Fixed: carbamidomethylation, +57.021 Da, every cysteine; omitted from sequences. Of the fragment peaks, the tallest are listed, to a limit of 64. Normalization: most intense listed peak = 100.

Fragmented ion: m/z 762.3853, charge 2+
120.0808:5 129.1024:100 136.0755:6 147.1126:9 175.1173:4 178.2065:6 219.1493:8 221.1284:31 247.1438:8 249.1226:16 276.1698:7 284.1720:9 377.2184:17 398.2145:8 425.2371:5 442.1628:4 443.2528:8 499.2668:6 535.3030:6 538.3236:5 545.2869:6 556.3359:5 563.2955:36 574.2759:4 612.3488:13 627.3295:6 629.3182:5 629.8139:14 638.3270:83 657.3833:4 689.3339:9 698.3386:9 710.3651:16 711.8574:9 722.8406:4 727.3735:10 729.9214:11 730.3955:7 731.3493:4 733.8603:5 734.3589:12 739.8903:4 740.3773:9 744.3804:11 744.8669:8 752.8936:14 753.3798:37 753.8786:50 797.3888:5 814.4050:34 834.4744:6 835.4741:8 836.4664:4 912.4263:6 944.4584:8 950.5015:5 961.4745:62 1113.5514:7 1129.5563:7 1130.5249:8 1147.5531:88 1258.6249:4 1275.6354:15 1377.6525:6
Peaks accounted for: y1 +K at 147.11 | y2 +H at 284.17 | y3 +N at 398.21 | y4 +T at 499.27 | y5 +L at 612.35 | y6 +D at 727.37 | y7 +S at 814.41 | y8 +F at 961.47 | y9 +W at 1147.55 | y9 2+ at 574.28 | y10 +K at 1275.64 | y10 2+ at 638.33 | y11 2+ +F at 711.86 | b2 +TF at 249.12 | b3 +K at 377.22 | b4 +W at 563.30 | b5 +F at 710.37 | b6 +S at 797.39 | b7 +D at 912.43 | b11 at 1377.65 | b11 2+ at 689.33 | y1-H2O at 129.10 | y8-NH3 at 944.46 | y9-H2O at 1129.56 | y9-NH3 at 1130.52 | y10-NH3 at 1258.62 | y10-H2O 2+ at 629.32 | y10-NH3 2+ at 629.81 | b4-H2O at 545.29 | a2 at 221.13 | a4 at 535.30 | parent-H2O 2+ at 753.38 | parent-NH3 2+ at 753.88 | internal FK at 276.17 | immonium F at 120.08
Matches: {"TFKWFSDLTNHK": "99%"}
PTMs: none; Calculated monoisotopic mass: 1522.7569 Da; Error: -0.5 ppm; Matched intensity: 79%; Observed mass: 1522.756 Da

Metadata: Sample details: run type: standard. Frag. method: HCD. The peptides are synthetic standards.